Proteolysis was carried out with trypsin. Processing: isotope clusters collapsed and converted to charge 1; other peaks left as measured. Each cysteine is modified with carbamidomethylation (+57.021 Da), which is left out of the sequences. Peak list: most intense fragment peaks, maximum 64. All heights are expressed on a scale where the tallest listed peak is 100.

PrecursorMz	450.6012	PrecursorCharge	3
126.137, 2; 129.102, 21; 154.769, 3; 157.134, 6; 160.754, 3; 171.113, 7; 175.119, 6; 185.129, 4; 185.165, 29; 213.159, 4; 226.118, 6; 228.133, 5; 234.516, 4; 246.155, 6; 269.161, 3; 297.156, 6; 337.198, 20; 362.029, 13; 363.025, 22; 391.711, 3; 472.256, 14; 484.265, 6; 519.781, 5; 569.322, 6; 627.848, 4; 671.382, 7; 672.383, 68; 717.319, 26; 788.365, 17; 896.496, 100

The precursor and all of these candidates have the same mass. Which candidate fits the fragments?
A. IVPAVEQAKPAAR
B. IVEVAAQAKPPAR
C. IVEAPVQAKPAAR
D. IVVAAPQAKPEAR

Final answer: D, IVVAAPQAKPEAR.

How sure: 99%
Peak labels: 175.119 = y1, 246.155 = y2, 472.256 = y4, 671.382 = y6, 896.496 = y8, 484.265 = y9 2+, 569.322 = y11 2+, 213.159 = b2, 391.711 = y7-NH3 2+, 185.165 = a2, 171.113 = internal VA, 226.118 = internal PQ, 297.156 = internal APQ